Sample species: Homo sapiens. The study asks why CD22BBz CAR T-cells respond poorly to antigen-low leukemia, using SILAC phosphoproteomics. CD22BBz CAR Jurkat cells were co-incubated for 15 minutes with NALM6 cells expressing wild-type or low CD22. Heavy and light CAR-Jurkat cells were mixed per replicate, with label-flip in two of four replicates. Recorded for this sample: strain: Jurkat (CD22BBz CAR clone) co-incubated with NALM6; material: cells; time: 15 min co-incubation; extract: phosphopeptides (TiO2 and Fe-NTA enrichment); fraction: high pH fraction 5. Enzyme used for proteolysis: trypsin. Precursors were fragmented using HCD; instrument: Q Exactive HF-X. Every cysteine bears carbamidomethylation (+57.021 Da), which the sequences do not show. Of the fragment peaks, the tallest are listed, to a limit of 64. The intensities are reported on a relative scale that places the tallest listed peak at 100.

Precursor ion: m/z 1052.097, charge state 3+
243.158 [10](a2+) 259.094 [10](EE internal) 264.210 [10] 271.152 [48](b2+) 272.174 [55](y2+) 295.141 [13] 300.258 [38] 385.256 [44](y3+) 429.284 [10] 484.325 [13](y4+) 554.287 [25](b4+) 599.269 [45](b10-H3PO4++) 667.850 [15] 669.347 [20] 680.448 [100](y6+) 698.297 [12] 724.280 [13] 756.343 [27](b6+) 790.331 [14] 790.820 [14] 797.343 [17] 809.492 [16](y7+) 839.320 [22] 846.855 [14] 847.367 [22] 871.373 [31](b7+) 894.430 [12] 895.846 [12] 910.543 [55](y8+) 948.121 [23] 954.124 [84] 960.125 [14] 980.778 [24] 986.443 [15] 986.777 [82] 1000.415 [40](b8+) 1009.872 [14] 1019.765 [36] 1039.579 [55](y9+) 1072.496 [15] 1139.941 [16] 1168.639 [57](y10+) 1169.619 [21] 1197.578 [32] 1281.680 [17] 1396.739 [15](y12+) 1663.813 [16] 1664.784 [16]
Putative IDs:
1. RNPWSDDES[Phospho]KS[Phospho]ES[Phospho]DLEETEPVVIPR - fairly high, 90%
Mods: phosphorylation on S9, phosphorylation on S11 and phosphorylation on S13; Explained intensity: 49%; Bonds covered: 14 of 24; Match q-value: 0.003; Precursor neutral mass: 3153.269 Da